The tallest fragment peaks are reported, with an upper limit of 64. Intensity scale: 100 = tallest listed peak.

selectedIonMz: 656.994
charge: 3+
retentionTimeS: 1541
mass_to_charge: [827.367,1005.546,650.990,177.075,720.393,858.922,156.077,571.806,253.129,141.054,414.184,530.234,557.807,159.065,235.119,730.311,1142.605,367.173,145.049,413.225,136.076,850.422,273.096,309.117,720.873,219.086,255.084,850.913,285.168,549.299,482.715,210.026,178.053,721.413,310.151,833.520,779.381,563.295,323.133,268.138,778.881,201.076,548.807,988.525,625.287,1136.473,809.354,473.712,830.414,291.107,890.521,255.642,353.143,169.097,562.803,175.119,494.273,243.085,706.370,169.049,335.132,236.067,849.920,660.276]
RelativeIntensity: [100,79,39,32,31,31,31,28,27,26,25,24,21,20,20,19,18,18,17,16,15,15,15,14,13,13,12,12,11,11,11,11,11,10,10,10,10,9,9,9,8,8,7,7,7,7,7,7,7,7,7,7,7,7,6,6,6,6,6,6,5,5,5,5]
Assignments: 156.08 y1; 253.13 y2; 310.15 y3; 367.17 y4; 530.23 y5; 730.31 y7; 827.37 y8; 414.18 y8++; 482.72 y9++; 1136.47 y11; 625.29 y12++; 778.88 y15++; 285.17 b2; 413.23 b3; 255.64 b4++; 890.52 b8; 1005.55 b9; 1142.61 b10; 571.81 b10++; 830.41 b15++; 858.92 b16++; 235.12 y2-H2O; 809.35 y8-H2O; 473.71 y9-H2O++; 268.14 b2-NH3; 988.53 b9-NH3; 494.27 b9-H2O++; 562.80 b10-H2O++; 563.30 b10-NH3++; 849.92 b16-H2O++; 650.99 prec-H2O+++; 169.10 int(PA); 136.08 Imm-Y; 779.38 y15++ isotope
Peptide call: QRQPPLLGDHPAEYGGPH [99%]
Formula: C87H129N27O26 | Calculated mass: 1967.9602 Da | Matched intensity: 63% | Cleavages seen: 14 of 17 | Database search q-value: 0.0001 | Protein: Heterogeneous nuclear ribonucleoprotein L (HNRNPL, P14866) | Protein positions: 304-321 | Organism: Homo sapiens | Precursor neutral mass: 1967.960 Da | Cleavage: one end was not made by the enzyme | Order taken from the database: Q1-R2, P5-L6, A12-E13

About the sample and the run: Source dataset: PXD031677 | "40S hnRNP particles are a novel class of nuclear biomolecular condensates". The sample analysed here came from Homo sapiens. Digestion protease: trypsin.